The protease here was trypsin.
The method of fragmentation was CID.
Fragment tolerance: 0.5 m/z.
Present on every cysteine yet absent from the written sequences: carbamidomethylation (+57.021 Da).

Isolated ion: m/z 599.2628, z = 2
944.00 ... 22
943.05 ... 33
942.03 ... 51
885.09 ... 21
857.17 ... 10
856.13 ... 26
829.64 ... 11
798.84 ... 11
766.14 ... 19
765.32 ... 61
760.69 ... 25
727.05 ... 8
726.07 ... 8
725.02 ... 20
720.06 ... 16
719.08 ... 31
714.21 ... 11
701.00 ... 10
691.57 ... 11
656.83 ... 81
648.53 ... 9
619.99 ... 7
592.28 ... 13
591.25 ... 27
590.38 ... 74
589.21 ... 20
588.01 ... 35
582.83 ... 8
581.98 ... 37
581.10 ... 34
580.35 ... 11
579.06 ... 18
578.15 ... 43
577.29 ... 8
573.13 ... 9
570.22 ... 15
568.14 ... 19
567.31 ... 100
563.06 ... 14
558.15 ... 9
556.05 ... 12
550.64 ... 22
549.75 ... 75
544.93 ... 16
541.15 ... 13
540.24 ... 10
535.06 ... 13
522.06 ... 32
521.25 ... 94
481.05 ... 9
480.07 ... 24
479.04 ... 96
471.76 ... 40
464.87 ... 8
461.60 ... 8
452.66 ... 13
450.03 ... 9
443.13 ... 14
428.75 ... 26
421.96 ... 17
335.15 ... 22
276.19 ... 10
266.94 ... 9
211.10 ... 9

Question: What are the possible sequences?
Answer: VGVGCM(+15.99)VGSCR [almost certain]

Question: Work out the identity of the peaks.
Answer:
ion	m/z
y4	479.04
y9(2+)	521.25
y10(2+)	549.75
precursor-H2O(2+)	590.38
y8	942.03
y5	578.15
y8(2+)	471.76
y8 M+1	943.05
b7	719.08
y4 M+1	480.07
y2	335.15
y7	885.09
y6	725.02
y5 M+1	579.06
y3	421.96
b7 M+1	720.06
y7(2+)	443.13
y6 M+1	726.07
b6	619.99

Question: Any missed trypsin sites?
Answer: Zero.

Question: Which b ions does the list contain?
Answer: b6 and b7.

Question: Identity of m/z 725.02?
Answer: m/z 725.02 corresponds to y6, i.e. the last 6 residues (MVGSCR), charge 1+.

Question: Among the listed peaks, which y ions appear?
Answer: y2, y3, y4, y5, y6, y7, y8, y9 and y10.